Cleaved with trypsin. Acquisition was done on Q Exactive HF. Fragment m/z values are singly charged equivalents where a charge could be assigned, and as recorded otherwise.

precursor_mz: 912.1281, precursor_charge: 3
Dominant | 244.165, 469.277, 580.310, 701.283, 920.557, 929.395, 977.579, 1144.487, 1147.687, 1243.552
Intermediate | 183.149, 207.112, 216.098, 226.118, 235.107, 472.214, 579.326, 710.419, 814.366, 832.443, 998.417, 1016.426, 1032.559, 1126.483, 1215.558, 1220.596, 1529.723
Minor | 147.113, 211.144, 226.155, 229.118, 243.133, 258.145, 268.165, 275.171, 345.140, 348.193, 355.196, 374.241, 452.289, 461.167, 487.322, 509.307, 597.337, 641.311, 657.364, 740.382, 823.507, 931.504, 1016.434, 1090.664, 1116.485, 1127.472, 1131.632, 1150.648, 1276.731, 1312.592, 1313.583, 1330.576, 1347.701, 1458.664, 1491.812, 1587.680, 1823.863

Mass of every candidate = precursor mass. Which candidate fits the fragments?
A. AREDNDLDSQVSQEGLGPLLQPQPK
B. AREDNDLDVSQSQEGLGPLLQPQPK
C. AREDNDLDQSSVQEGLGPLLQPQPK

A, AREDNDLDSQVSQEGLGPLLQPQPK. In terms of matched b and y ions, the counts are 22 for A, 20 for B and 19 for C.

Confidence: 99%
Peak identities: y1 147.113; PL-CO internal 183.149; PL internal 211.144; SQ internal 216.098; QP internal 226.118; y2-H2O 226.155; DL internal 229.118; y2 244.165; LGP internal 268.165; SQE internal 345.140; y3-NH3 355.196; PLLQ internal 452.289; y4 469.277; b4 472.214; y5-NH3 580.310; y5 597.337; b6 701.283; y6 710.419; b7 814.366; y7 823.507; y8 920.557; b8 929.395; y9 977.579; b9-H2O 998.417; b9 1016.426; y10 1090.664; a10 1116.485; b10-H2O 1126.483; b10-NH3 1127.472; b10 1144.487; y11 1147.687; a11 1215.558; b11 1243.552; y12 1276.731; b12-H2O 1312.592; b12 1330.576; b13 1458.664; y14 1491.812; b14 1587.680